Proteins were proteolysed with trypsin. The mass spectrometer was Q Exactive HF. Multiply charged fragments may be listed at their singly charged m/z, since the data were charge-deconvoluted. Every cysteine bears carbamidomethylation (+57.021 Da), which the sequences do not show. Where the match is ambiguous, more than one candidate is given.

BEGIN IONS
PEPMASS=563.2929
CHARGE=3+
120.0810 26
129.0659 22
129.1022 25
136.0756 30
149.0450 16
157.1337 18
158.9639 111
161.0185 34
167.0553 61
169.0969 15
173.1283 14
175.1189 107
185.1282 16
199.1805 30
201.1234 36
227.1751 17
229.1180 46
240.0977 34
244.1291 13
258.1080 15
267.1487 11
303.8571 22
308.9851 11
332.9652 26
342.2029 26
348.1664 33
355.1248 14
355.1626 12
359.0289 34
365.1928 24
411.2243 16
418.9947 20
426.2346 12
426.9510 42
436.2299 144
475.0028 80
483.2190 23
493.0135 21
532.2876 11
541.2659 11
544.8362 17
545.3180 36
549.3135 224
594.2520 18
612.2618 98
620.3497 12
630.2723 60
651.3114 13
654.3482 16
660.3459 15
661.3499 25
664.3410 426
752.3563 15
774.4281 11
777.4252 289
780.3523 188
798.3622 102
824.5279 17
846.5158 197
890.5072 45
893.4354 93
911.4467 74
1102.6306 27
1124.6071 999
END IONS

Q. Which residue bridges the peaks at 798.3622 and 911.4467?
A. The difference is 113.0845, which corresponds to leucine or isoleucine (L/I), residue mass 113.0841.

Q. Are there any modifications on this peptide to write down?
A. Yes, record oxidation to kynurenine on W13.

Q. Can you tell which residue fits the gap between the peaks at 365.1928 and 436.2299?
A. Here the gap is 71.0371, a match for alanine (A) with its residue mass of 71.0371.

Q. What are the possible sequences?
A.
- EQDKEPAILDLAW(+3.99)R (confidence 0.90)

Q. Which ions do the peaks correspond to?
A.
mz,ion
157.13,int. AI-CO
169.10,int. PA
175.12,y(1)
185.13,int. AI
199.18,int. IL-CO
201.12,int. LD-CO
227.18,int. IL
229.12,int. LD
240.10,b(2)-H2O
244.13,int. DK
258.11,b(2)
342.20,int. ILD
348.17,y(2)-NH3
355.12,b(3)-H2O
355.16,b(6)-H2O²⁺
365.19,y(2)
411.22,int. EPAI
426.23,int. KEPA
436.23,y(3)
483.22,b(4)-H2O
532.29,y(4)-NH3
549.31,y(4)
612.26,b(5)-H2O
630.27,b(5)
664.34,y(5)
777.43,y(6)
780.35,b(7)-H2O
798.36,b(7)
890.51,y(7)
893.44,b(8)-H2O
911.45,b(8)

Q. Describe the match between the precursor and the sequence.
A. Compared with the calculated m/z (563.2932), the error amounts to -0.5 ppm.

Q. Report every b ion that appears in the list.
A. b2, b5, b7 and b8.